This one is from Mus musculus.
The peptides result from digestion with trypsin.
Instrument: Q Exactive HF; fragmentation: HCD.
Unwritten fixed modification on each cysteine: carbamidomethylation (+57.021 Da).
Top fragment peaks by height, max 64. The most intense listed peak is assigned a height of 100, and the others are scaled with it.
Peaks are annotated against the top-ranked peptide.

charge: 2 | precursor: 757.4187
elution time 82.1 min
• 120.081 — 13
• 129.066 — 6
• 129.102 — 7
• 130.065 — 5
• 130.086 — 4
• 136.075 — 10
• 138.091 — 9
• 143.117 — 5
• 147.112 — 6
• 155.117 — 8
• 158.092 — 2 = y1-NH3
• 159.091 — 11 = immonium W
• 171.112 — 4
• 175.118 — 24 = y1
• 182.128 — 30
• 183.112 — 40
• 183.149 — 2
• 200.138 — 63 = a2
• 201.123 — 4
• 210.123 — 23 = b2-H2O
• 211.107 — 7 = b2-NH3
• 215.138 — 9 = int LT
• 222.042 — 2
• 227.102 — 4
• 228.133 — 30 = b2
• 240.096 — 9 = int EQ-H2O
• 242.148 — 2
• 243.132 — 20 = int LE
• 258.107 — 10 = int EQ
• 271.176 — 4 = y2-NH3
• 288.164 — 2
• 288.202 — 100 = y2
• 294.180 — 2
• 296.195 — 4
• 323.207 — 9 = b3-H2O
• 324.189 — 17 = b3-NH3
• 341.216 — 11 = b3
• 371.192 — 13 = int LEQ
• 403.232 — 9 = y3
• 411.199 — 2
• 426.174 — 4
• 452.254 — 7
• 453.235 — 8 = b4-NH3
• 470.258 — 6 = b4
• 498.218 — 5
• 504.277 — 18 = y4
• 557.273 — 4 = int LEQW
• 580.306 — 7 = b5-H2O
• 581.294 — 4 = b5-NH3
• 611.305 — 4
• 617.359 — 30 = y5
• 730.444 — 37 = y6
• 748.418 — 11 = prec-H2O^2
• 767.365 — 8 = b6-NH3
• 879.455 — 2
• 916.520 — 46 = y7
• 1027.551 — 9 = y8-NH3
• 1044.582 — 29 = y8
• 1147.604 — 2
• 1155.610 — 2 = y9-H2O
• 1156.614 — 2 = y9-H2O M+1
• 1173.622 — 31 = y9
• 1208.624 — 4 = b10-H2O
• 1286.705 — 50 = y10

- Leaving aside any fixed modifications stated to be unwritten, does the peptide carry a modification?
  No, none.

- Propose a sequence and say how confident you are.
  QVLEQWLLTDLR
Confidence: confident, 99%